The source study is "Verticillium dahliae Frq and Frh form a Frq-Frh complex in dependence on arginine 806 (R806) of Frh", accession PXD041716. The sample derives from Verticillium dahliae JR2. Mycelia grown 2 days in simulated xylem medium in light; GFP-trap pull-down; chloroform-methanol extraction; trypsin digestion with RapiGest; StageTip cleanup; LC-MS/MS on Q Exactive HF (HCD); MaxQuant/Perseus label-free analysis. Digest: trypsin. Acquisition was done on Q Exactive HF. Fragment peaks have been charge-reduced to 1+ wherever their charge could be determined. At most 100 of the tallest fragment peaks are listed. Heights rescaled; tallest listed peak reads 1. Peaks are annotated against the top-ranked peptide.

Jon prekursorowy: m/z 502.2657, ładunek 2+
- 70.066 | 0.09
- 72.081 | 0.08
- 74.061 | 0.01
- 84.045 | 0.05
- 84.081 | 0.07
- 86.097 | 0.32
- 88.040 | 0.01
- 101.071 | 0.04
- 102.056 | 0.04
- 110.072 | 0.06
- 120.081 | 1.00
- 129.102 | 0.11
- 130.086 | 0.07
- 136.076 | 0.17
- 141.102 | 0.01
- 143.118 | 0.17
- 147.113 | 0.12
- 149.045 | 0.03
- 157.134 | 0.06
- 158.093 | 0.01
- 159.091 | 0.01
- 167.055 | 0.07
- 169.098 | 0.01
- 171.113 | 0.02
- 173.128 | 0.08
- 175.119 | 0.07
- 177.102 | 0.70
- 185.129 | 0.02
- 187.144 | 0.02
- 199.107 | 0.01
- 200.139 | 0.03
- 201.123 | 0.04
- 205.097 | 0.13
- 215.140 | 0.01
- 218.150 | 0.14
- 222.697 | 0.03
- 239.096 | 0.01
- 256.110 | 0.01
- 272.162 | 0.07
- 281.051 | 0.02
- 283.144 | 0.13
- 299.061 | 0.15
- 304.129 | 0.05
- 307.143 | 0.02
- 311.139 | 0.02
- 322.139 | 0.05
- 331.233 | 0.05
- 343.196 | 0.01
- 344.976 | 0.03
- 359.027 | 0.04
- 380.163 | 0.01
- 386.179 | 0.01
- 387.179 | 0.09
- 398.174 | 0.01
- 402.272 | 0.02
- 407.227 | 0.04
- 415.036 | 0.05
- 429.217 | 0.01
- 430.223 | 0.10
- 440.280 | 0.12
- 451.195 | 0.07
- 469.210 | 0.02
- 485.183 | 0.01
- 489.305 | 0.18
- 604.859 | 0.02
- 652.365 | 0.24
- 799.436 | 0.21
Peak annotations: {"84.08": "immonium K-NH3", "86.10": "immonium L/I", "120.08": "immonium F", "129.10": "y1-H2O", "130.09": "y1-NH3", "136.08": "immonium Y", "147.11": "y1", "157.13": "internal AI-CO", "177.10": "a2", "185.13": "internal AI", "200.14": "y2-H2O", "201.12": "y2-NH3", "205.10": "b2", "218.15": "y2", "272.16": "internal SAI", "283.14": "internal FY-CO", "304.13": "internal YSA-H2O", "311.14": "internal FY", "322.14": "internal YSA", "331.23": "y3", "343.20": "internal SAIA", "380.16": "internal FYS-H2O", "398.17": "internal FYS", "402.27": "y4", "469.21": "internal FYSA", "489.31": "y5", "652.37": "y6", "799.44": "y7"}
Rank 1: GFFYSAIAK (prob. 0.99)
Chemical formula: C50H70N10O12; Share of listed intensity explained: 70%; Backbone bonds with an ion: 7 of 8; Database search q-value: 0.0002; Measured neutral mass: 1002.517 Da; Termini: one end was not made by the enzyme; Order taken from the database: G1-F2